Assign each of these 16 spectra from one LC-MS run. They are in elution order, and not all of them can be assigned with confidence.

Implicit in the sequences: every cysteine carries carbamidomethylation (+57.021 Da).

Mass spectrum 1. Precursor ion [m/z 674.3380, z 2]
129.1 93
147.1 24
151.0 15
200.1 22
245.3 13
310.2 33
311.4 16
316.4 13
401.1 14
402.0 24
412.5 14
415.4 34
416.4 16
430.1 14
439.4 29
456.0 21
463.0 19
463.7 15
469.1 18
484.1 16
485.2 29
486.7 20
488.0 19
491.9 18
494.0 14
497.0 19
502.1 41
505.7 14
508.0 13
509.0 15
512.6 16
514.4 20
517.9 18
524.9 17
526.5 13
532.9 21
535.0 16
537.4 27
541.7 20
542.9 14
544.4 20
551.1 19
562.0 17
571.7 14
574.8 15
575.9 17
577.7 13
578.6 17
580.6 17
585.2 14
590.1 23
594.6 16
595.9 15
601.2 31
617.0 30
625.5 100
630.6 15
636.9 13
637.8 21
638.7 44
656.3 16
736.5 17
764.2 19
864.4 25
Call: VS[+79.9663]AKKTVDEYK [about even, 50%]; else VSAKKT[+79.9663]VDEYK [about even, 45%]
The peaks do not settle the modification site.
Organism: Saccharomyces cerevisiae
Neutral mass: 1346.661 Da
Fragment matches under the best match:
mz,ion
129.1,y_1-18
147.1,y_1
310.2,y_2 or a_3
439.4,y_3
601.2,b_10^2
625.5,precursor-98^2

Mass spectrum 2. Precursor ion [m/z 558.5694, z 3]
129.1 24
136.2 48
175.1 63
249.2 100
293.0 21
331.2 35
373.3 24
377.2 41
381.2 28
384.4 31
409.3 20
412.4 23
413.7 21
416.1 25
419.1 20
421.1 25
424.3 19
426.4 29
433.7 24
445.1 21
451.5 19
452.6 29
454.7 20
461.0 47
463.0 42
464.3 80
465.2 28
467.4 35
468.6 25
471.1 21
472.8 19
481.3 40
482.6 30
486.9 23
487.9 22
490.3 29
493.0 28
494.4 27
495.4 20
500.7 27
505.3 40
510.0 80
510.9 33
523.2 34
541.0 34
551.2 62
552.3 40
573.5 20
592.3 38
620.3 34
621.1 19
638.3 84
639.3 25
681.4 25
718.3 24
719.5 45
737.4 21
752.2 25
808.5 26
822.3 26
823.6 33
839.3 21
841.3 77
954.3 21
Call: S[+79.9663]SSHIGSVSNSSSSDR [about even, 40%]; else SS[+79.9663]SHIGSVSNSSSSDR [less likely, 35%]; else SSS[+79.9663]HIGSVSNSSSSDR [less likely, 25%]
The peaks do not settle the modification site.
Organism: Saccharomyces cerevisiae
Neutral mass: 1672.686 Da
Fragment matches under the best match:
mz,ion
175.1,y_1
377.2,y_3
381.2,b_4-98
409.3,b_8-18^2
445.1,y_13^3
464.3,y_4
465.2,y_4 13C
494.4,b_5-98
551.2,y_5
592.3,b_5
638.3,y_6
639.3,y_6 13C
718.3,b_7-18
737.4,b_8-98
752.2,y_7
839.3,y_8

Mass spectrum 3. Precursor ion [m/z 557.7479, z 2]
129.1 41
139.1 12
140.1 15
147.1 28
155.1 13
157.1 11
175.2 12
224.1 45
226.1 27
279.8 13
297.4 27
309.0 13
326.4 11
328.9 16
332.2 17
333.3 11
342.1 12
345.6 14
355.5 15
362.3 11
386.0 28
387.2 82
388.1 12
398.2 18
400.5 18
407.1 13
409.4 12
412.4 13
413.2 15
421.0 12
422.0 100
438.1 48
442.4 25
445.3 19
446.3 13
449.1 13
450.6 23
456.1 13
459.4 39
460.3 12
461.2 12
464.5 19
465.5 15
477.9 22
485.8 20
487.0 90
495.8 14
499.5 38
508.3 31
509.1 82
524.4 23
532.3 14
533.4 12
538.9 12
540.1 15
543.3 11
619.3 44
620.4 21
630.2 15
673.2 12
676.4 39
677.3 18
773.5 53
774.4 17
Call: SSS[+79.9663]PGSSLGQK [highly likely, 90%]; else SS[+79.9663]SPGSSLGQK [less likely, 5%]; else S[+79.9663]SSPGSSLGQK [less likely, 5%]
The peaks do not settle the modification site.
Modifications: phosphorylation on S3
Precursor error: +9.8 ppm
Matched intensity: 41%
Organism: Saccharomyces cerevisiae
Neutral mass: 1113.481 Da
Stretches of unproven order: G9-Q10
Fragment matches under the best match:
mz,ion
129.1,y_1-18
147.1,y_1
157.1,b_2-18
175.2,b_2
332.2,y_3
342.1,b_3
387.2,y_8^2
398.2,b_5-98
422.0,y_9-98^2
445.3,y_4
509.1,precursor-98^2
532.3,y_5
619.3,y_6
620.4,y_6 13C
676.4,y_7
677.3,y_7 13C
773.5,y_8
774.4,y_8 13C

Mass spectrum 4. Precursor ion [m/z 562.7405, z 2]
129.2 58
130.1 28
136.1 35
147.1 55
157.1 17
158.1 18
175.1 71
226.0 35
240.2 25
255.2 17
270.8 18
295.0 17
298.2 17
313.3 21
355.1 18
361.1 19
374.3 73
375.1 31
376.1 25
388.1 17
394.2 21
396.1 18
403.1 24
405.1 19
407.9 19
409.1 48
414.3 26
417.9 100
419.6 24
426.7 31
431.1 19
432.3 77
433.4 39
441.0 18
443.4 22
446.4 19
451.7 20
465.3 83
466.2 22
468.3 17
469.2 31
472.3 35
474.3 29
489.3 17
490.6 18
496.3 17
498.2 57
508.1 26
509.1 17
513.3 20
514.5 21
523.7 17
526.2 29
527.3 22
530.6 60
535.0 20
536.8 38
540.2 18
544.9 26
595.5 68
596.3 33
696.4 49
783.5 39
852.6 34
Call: SS[+79.9663]SSTYGSIR [about even, 40%]; else S[+79.9663]SSSTYGSIR [less likely, 35%]; else SSS[+79.9663]STYGSIR [less likely, 20%]
The peaks do not settle the modification site.
Organism: Saccharomyces cerevisiae
Neutral mass: 1123.466 Da
Fragment matches under the best match:
mz,ion
136.1,immonium Y
157.1,b_2-98 or y_1-18
158.1,y_1-17
175.1,y_1
255.2,b_2
298.2,y_5^2
414.3,y_4-18
432.3,y_4
595.5,y_5
596.3,y_5 13C
696.4,y_6
783.5,y_7

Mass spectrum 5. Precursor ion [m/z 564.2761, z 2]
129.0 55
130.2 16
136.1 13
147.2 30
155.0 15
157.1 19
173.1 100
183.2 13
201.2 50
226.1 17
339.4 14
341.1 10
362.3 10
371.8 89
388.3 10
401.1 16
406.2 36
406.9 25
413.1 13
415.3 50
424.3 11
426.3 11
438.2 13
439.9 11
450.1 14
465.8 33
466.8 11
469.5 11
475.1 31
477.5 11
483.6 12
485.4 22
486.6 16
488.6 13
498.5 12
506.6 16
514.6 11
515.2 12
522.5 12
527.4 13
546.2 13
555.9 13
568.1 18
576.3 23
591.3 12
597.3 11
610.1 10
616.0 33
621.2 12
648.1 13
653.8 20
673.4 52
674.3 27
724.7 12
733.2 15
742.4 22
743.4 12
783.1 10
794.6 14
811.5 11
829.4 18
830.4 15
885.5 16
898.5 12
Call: LSSS[+79.9663]PTSQIK [highly likely, 85%]; else LSS[+79.9663]SPTSQIK [less likely, 10%]
The peaks do not settle the modification site.
Modifications: phosphorylation on S4
Precursor error: +9.3 ppm
Matched intensity: 44%
Organism: Saccharomyces cerevisiae
Neutral mass: 1126.538 Da
Stretches of unproven order: L1-S2, S3-S4, Q8-I9
Fragment matches under the best match:
mz,ion
129.0,y_1-18
147.2,y_1
173.1,a_2
183.2,b_2-18
201.2,b_2
371.8,y_7-98^2
388.3,y_3
415.3,y_8-98^2
475.1,y_4
576.3,y_5
673.4,y_6
674.3,y_6 13C
742.4,y_7-98
743.4,y_7-98 13C
829.4,y_8-98

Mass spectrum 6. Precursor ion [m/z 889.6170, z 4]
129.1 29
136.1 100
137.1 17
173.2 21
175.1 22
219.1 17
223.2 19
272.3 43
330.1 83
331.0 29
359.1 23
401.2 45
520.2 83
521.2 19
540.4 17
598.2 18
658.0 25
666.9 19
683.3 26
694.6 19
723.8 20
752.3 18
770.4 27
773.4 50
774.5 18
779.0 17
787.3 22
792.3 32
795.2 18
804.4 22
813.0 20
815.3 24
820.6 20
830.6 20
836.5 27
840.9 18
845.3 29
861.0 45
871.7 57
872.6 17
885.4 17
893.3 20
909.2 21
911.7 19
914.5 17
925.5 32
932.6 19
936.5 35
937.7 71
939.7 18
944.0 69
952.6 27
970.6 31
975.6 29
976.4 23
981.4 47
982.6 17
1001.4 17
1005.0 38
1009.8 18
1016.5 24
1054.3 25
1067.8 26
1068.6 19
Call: EAM[+15.9949]AISEHNVKDDS[+79.9663]DLS[+79.9663]DKDNEYDEEKPR [less likely, 35%]; else EAM[+15.9949]AIS[+79.9663]EHNVKDDS[+79.9663]DLSDKDNEYDEEKPR [less likely, 30%]; else EAM[+15.9949]AIS[+79.9663]EHNVKDDSDLS[+79.9663]DKDNEYDEEKPR [less likely, 15%]; else EAM[+15.9949]AISEHNVKDDS[+79.9663]DLSDKDNEY[+79.9663]DEEKPR [less likely, 5%]
The peaks do not settle the modification site.
Organism: Saccharomyces cerevisiae
Neutral mass: 3554.439 Da
Fragment matches under the best match:
mz,ion
136.1,immonium Y
173.2,a_2
175.1,y_1
272.3,y_2
330.1,b_3-18 or y_5^2
401.2,b_4-18
773.4,y_6
774.5,y_6 13C
936.5,y_7
981.4,b_9-18
982.6,b_9-18 13C
1009.8,b_17^2 or b_25^3
1067.8,b_18^2

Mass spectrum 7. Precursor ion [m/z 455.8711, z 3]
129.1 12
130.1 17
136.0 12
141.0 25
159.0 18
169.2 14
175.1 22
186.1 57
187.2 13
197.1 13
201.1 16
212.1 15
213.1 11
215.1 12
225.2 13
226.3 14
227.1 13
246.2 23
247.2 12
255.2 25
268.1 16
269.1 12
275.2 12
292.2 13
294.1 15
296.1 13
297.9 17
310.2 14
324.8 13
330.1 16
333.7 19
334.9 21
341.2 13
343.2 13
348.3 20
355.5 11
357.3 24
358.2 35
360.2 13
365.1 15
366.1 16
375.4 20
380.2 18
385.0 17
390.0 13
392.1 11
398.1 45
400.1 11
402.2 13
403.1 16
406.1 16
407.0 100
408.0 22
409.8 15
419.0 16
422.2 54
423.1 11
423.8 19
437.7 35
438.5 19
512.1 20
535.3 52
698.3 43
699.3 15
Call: KGSFTT[+79.9663]ELSCR [about even, 50%]; else KGSFT[+79.9663]TELSCR [less likely, 35%]; else KGS[+79.9663]FTTELSCR [less likely, 10%]
The peaks do not settle the modification site.
Organism: Saccharomyces cerevisiae
Neutral mass: 1364.591 Da
Fragment matches under the best match:
mz,ion
175.1,y_1
186.1,b_2
402.2,b_4-18
422.2,y_3
535.3,y_4

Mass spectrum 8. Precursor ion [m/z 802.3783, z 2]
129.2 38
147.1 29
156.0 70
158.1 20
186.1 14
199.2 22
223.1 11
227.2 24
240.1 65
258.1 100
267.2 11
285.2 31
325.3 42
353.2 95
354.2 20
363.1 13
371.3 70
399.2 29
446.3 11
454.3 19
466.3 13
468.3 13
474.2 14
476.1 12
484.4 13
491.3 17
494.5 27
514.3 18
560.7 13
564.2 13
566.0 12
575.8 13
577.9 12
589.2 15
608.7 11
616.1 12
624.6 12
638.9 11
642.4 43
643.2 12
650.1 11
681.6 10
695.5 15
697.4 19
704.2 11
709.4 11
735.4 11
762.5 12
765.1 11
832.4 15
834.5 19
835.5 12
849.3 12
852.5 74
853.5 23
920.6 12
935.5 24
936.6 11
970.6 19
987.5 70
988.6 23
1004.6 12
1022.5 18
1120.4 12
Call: EQLIST[+79.9663]PIKDNEH [highly likely, 95%]
Modifications: phosphorylation on T6
Precursor error: +8.1 ppm
Matched intensity: 52%
Organism: Saccharomyces cerevisiae
Neutral mass: 1602.742 Da
Stretches of unproven order: E1-Q2, S5-T6
Fragment matches:
mz,ion
156.0,y_1
240.1,b_2-18
258.1,b_2
285.2,y_2
353.2,b_3-18
371.3,b_3
399.2,y_3
466.3,b_4-18
468.3,y_8-98^2
484.4,b_4
514.3,y_4
642.4,y_5
643.2,y_5 13C
735.4,b_6-17
832.4,b_7-17
834.5,y_7-18
849.3,b_7
852.5,y_7
853.5,y_7 13C
935.5,y_8-98
936.6,y_8-98 13C
1022.5,y_9-98
1120.4,y_9

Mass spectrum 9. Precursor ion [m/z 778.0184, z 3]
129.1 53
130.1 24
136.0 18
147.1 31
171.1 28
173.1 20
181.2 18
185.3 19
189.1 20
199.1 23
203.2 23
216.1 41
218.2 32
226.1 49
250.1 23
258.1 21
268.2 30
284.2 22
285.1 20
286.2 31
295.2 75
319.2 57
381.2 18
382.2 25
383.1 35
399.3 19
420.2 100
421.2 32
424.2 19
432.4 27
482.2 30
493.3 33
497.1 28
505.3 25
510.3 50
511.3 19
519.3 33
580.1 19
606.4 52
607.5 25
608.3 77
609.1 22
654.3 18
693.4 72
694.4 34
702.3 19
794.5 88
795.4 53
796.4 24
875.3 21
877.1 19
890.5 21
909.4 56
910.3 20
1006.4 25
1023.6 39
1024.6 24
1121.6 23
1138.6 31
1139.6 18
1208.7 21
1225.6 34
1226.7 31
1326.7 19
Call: TNS[+79.9663]PQPTSLTSDNDTSSVTTAK [highly likely, 85%]
Modifications: phosphorylation on S3
Precursor error: +9.4 ppm
Matched intensity: 61%
Organism: Saccharomyces cerevisiae
Neutral mass: 2331.033 Da
Stretches of unproven order: T1-N2, P4-Q5, P6-L9
Fragment matches:
mz,ion
129.1,y_1-18
147.1,y_1
199.1,b_2-17
216.1,b_2
218.2,y_2
319.2,y_3
382.2,b_4-98
383.1,b_3
420.2,y_4
421.2,y_4 13C
510.3,b_5-98
511.3,b_5-98 13C
519.3,y_5
606.4,y_6
607.5,y_6 13C
608.3,b_5
609.1,b_5 13C
693.4,y_7
694.4,y_7 13C
794.5,y_8
795.4,y_8 13C
875.3,b_8-18
909.4,y_9
910.3,y_9 13C
1006.4,b_9
1023.6,y_10
1024.6,y_10 13C
1138.6,y_11
1139.6,y_11 13C
1225.6,y_12
1226.7,y_12 13C
1326.7,y_13

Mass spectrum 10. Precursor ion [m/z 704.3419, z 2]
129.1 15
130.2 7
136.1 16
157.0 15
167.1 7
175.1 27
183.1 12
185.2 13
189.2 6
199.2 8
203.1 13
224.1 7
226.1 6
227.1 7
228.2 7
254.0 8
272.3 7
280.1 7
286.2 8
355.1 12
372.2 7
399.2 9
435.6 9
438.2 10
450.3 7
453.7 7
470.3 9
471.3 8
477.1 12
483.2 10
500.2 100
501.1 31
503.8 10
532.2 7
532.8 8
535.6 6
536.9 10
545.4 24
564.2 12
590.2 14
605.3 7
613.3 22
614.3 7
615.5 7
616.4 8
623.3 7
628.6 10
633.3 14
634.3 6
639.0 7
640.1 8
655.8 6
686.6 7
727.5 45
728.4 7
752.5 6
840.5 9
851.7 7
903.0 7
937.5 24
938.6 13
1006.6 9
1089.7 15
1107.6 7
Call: TTTS[+79.9663]PINIPGGNR [highly likely, 95%]
Modifications: phosphorylation on S4
Precursor error: +9.8 ppm
Matched intensity: 48%
Organism: Saccharomyces cerevisiae
Neutral mass: 1406.669 Da
Stretches of unproven order: T3-S4, P9-R13
Fragment matches:
mz,ion
157.0,y_1-18
175.1,y_1 or a_2
185.2,b_2-18
203.1,b_2
286.2,b_3-18
470.3,b_5-98
483.2,y_5-17
500.2,y_5
501.1,y_5 13C
503.8,y_10-98^2
613.3,y_6
614.3,y_6 13C
727.5,y_7
728.4,y_7 13C
840.5,y_8
937.5,y_9
938.6,y_9 13C
1006.6,y_10-98
1107.6,y_11-98

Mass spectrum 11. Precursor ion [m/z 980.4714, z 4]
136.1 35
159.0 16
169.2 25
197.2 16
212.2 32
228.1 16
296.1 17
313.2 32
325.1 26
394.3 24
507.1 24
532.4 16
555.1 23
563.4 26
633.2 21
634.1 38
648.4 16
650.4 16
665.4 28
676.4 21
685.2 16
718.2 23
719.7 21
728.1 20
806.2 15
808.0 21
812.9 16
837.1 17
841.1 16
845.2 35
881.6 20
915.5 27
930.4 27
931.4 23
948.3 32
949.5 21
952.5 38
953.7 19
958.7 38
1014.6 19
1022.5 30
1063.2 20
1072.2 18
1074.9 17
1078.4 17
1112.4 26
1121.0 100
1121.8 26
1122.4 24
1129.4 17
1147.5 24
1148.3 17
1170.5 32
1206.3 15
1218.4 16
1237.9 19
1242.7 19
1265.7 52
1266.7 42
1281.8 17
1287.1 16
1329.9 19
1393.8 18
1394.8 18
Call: ASLDYDPSVPNTSYAPVQSAS[+79.9663]PVVKPTDNTSSSSNKK [more likely than not, 75%]; else ASLDYDPSVPNTSYAPVQS[+79.9663]ASPVVKPTDNTSSSSNKK [less likely, 10%]
The peaks do not settle the modification site.
Organism: Saccharomyces cerevisiae
Neutral mass: 3917.856 Da
Fragment matches under the best match:
mz,ion
136.1,immonium Y
159.0,b_2
563.4,y_5
650.4,y_6
665.4,b_6
845.2,y_16^2
930.4,b_9-18
952.5,y_9
958.7,y_19-98^2 or y_28-98^3
1022.5,y_20-98^2
1121.0,y_21^2
1237.9,y_24-98^2
1242.7,b_12-18
1265.7,y_12
1266.7,y_12 13C
1287.1,y_24^2
1393.8,y_13
1394.8,y_13 13C

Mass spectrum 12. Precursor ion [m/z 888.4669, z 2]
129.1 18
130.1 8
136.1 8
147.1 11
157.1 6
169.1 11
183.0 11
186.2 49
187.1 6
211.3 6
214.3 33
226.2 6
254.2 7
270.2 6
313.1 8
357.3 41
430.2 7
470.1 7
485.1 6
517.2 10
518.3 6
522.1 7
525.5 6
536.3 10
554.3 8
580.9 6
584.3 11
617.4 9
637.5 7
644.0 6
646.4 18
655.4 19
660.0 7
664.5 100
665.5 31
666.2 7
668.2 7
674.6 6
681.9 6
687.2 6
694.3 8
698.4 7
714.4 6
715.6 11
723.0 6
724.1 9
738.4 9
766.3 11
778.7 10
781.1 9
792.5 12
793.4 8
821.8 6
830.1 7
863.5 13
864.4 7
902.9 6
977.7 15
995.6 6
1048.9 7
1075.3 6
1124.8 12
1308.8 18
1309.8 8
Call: NVSS[+79.9663]PSFNAKPPLPIK [more likely than not, 75%]; else NVS[+79.9663]SPSFNAKPPLPIK [less likely, 25%]
The peaks do not settle the modification site.
Organism: Saccharomyces cerevisiae
Neutral mass: 1774.919 Da
Fragment matches under the best match:
mz,ion
129.1,y_1-18
147.1,y_1
186.2,a_2
214.3,b_2
357.3,y_3
554.3,b_6-98
646.4,y_6-18
655.4,y_12^2
664.5,y_6
665.5,y_6 13C
738.4,y_13^2
766.3,b_15-98^2
792.5,y_7
793.4,y_7 13C
863.5,y_8
864.4,y_8 13C
977.7,y_9
1124.8,y_10
1308.8,y_12
1309.8,y_12 13C

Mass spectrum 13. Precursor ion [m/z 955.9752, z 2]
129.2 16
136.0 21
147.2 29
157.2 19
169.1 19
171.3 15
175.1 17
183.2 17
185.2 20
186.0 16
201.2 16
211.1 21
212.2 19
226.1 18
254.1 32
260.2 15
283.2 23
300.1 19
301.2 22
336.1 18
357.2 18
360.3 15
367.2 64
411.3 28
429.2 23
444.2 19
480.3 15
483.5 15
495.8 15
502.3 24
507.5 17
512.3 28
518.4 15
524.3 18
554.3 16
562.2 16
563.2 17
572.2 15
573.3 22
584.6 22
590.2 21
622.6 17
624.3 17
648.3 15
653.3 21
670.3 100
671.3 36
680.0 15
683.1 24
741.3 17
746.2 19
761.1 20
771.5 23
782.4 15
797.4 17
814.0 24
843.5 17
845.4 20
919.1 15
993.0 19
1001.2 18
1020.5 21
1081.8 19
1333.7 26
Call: IPS[+79.9663]SIYGDNLTPANQIK [about even, 50%]; else IPSS[+79.9663]IYGDNLTPANQIK [about even, 45%]
The peaks do not settle the modification site.
Organism: Saccharomyces cerevisiae
Neutral mass: 1909.936 Da
Fragment matches under the best match:
mz,ion
129.2,y_1-18
136.0,immonium Y
147.2,y_1
183.2,a_2
211.1,b_2
260.2,y_2
367.2,b_4-98
480.3,b_5-98
502.3,y_4
573.3,y_5
653.3,y_6-17
670.3,y_6
671.3,y_6 13C
741.3,b_6
771.5,y_7
1333.7,y_12

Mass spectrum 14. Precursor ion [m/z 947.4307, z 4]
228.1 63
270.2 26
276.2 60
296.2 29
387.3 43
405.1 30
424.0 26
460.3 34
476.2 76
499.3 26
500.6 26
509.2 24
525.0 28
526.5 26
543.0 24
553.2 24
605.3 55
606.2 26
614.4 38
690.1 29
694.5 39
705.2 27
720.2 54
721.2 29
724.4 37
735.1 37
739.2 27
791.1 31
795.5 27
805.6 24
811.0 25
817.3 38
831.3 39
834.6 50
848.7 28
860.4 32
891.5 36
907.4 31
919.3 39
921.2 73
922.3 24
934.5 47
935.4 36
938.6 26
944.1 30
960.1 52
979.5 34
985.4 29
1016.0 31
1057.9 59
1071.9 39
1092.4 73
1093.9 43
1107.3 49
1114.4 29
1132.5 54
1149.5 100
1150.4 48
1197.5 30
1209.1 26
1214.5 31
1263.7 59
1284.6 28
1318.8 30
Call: LNVETHTSS[+79.9663]DIDNDILHVGAPTDLGGNSNDEAETR [about even, 45%]; else LNVETHTS[+79.9663]SDIDNDILHVGAPTDLGGNSNDEAETR [less likely, 35%]; else LNVETHTSSDIDNDILHVGAPT[+79.9663]DLGGNSNDEAETR [less likely, 10%]; else LNVETHT[+79.9663]SSDIDNDILHVGAPTDLGGNSNDEAETR [less likely, 5%]
The peaks do not settle the modification site.
Organism: Saccharomyces cerevisiae
Neutral mass: 3785.694 Da
Fragment matches under the best match:
mz,ion
228.1,b_2
276.2,y_2
405.1,y_3
476.2,y_4
605.3,y_5
606.2,y_5 13C
720.2,y_6
721.2,y_6 13C
795.5,b_7
921.2,y_8
922.3,y_8 13C
944.1,b_17-98^2
985.4,b_28^3
1092.4,y_10
1149.5,y_11
1150.4,y_11 13C

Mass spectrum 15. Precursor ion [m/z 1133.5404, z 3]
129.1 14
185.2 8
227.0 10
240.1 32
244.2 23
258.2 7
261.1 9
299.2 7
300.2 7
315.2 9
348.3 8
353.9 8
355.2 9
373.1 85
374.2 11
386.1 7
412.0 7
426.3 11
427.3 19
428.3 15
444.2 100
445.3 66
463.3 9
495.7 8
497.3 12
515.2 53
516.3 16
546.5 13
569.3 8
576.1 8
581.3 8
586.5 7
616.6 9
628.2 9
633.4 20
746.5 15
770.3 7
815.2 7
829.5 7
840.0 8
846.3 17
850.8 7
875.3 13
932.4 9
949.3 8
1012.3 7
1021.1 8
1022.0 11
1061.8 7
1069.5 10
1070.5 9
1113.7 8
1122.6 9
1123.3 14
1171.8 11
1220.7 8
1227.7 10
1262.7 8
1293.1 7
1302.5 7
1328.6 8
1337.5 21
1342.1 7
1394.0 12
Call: [+42.0106]-SQDAAIAEQTPVEHLSAVDS[+79.9663]ASHSVLSTPSNK [about even, 45%]; else [+42.0106]-SQDAAIAEQTPVEHLS[+79.9663]AVDSASHSVLSTPSNK [less likely, 25%]; else [+42.0106]-SQDAAIAEQTPVEHLSAVDSAS[+79.9663]HSVLSTPSNK [less likely, 20%]; else [+42.0106]-SQDAAIAEQT[+79.9663]PVEHLSAVDSASHSVLSTPSNK [less likely, 5%]
The peaks do not settle the modification site.
Neutral mass: 3397.599 Da
Fragment matches under the best match:
mz,ion
129.1,y_1-18
240.1,b_2-18
244.2,y_2-17
258.2,b_2
261.1,y_2
348.3,y_3
355.2,b_3-18
373.1,b_3
374.2,b_3 13C
426.3,b_4-18
427.3,y_4-18
444.2,b_4
445.3,y_4
497.3,b_5-18
515.2,b_5
516.3,b_5 13C
546.5,y_5
628.2,b_6
633.4,y_6
746.5,y_7
815.2,y_23^3
932.4,y_9
1069.5,y_10
1123.3,y_21^2
1171.8,y_22^2
1227.7,y_12
1394.0,y_27-98^2

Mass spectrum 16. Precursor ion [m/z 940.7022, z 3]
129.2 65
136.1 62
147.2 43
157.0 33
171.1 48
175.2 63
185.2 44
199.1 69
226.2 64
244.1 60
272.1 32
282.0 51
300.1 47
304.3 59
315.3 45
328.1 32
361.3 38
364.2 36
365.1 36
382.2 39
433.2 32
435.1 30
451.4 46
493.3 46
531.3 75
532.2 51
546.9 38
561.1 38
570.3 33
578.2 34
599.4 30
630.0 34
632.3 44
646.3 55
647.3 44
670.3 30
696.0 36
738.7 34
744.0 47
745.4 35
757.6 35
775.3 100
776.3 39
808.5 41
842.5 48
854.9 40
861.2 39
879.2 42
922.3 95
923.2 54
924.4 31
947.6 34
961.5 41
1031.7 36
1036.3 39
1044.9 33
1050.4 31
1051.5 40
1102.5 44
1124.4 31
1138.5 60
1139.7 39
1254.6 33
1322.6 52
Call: ENSSELPDS[+79.9663]YDYSDSEFEDNLER [less likely, 25%]; else ENSSELPDSYDYS[+79.9663]DSEFEDNLER [less likely, 20%]; else ENS[+79.9663]SELPDSYDYSDSEFEDNLER [less likely, 15%]; else ENSS[+79.9663]ELPDSYDYSDSEFEDNLER [less likely, 10%]
The peaks do not settle the modification site.
Neutral mass: 2819.085 Da
Fragment matches under the best match:
mz,ion
136.1,immonium Y
175.2,y_1
244.1,b_2
304.3,y_2
531.3,y_4
646.3,y_5
670.3,y_11^2
775.3,y_6
776.3,y_6 13C
922.3,y_7
923.2,y_7 13C
1051.5,y_8
1138.5,y_9
1139.7,y_9 13C

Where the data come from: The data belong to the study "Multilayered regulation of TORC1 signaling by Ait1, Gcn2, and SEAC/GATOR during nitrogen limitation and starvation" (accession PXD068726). Source species: Saccharomyces cerevisiae. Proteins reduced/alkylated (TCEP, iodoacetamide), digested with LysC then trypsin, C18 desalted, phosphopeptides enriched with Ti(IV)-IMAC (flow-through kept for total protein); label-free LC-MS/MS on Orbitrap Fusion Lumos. Digestion protease: trypsin. MS/MS acquired on Orbitrap Fusion Lumos. Fragments were measured at unit resolution, so match them within 0.5 m/z.